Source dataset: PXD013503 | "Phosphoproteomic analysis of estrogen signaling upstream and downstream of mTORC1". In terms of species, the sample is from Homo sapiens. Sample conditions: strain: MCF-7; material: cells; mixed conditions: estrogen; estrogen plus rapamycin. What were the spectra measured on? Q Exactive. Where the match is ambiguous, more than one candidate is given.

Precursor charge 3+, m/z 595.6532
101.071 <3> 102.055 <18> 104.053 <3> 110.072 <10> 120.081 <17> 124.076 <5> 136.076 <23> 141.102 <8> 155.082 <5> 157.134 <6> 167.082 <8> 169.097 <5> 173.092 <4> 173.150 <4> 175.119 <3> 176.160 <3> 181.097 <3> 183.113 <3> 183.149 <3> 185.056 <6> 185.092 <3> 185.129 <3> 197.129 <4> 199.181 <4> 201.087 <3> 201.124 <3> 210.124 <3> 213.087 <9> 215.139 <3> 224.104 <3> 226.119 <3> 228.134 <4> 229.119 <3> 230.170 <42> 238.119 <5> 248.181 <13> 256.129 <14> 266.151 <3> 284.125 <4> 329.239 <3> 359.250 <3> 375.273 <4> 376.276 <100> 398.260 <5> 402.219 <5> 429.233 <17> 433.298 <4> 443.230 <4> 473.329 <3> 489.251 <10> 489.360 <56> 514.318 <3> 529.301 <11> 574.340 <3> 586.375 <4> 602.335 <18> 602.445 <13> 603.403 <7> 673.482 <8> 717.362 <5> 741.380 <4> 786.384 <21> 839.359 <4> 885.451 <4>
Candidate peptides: {"[TMT6plex]-GDSLDS[Phospho]VEALIK[TMT6plex]": 0.50, "[TMT6plex]-GDSLDS[Phospho]VEALLK[TMT6plex]": 0.50}
Fragment ions, taking the likeliest candidate: 102.055 is imm(E) | 157.134 is internal AL-CO | 173.092 is internal EA-CO | 183.113 is internal SL-H2O | 185.129 is internal AL | 201.087 is internal EA | 201.124 is internal SL | 229.119 is internal LD | 230.170 is cleaved tag | 359.250 is y1-NH3+ | 376.276 is y1+ | 402.219 is b2+ | 489.251 is b3+ | 489.360 is y2+ | 574.340 is a4+ | 602.335 is b4+ | 602.445 is y3+ | 673.482 is y4+ | 717.362 is b5+ | 786.384 is b6-H3PO4+ | 885.451 is b7-H3PO4+